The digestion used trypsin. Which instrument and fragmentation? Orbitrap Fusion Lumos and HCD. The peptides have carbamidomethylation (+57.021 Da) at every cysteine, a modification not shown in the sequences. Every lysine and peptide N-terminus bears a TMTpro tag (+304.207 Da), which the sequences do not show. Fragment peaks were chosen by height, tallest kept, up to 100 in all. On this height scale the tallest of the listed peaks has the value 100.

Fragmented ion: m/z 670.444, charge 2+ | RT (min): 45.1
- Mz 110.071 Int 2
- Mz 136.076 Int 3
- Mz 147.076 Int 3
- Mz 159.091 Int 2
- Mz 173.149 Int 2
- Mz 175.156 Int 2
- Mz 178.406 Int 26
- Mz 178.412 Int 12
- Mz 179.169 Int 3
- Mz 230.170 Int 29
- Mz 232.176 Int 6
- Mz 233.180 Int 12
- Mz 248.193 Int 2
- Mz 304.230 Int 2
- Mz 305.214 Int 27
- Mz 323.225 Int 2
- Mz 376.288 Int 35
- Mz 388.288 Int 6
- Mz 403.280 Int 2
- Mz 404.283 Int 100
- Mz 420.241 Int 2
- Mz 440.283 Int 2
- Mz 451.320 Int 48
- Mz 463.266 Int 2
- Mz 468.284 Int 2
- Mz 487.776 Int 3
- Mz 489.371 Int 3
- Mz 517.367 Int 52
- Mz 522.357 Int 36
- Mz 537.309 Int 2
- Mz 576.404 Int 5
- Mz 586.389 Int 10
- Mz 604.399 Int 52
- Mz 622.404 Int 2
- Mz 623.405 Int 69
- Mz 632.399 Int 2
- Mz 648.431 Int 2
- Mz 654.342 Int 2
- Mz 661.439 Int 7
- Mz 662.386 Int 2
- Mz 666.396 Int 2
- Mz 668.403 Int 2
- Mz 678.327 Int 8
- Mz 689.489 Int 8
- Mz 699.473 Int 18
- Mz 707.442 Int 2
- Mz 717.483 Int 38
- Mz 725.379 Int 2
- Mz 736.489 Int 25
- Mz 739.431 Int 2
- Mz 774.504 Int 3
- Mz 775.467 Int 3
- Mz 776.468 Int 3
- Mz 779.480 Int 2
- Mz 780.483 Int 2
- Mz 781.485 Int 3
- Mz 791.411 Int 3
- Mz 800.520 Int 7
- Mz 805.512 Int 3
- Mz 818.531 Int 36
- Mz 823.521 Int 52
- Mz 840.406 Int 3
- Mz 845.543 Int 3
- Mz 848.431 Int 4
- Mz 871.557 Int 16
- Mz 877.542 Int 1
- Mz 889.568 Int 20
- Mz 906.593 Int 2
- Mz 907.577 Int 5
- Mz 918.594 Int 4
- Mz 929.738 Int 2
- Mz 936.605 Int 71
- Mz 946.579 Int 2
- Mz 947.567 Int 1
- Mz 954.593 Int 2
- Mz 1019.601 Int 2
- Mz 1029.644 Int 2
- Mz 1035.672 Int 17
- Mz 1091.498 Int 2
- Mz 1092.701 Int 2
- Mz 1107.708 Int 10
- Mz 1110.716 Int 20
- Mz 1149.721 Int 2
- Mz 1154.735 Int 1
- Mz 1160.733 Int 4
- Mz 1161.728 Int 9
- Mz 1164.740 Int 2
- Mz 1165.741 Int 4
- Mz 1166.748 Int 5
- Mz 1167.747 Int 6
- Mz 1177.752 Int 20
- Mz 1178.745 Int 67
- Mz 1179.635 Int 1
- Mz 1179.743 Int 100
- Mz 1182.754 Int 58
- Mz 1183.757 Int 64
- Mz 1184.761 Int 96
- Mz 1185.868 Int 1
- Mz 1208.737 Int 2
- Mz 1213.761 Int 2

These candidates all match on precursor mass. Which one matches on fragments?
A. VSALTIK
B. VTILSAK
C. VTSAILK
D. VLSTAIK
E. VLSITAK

E. b and y ions matched: 5 for A, 6 for B, 5 for C, 9 for D and 12 for E.

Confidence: confident, 99%
Matched peaks:
451.320: y1
522.357: y2
623.405: y3
736.489: y4
823.521: y5
936.605: y6
404.283: b1
517.367: b2
604.399: b3
717.483: b4
818.531: b5
889.568: b6
805.512: y5-H2O
918.594: y6-H2O
586.389: b3-H2O
699.473: b4-H2O
800.520: b5-H2O
871.557: b6-H2O
376.288: a1
489.371: a2
576.404: a3
689.489: a4
661.439: prec-H2O 2+
305.214: tag ion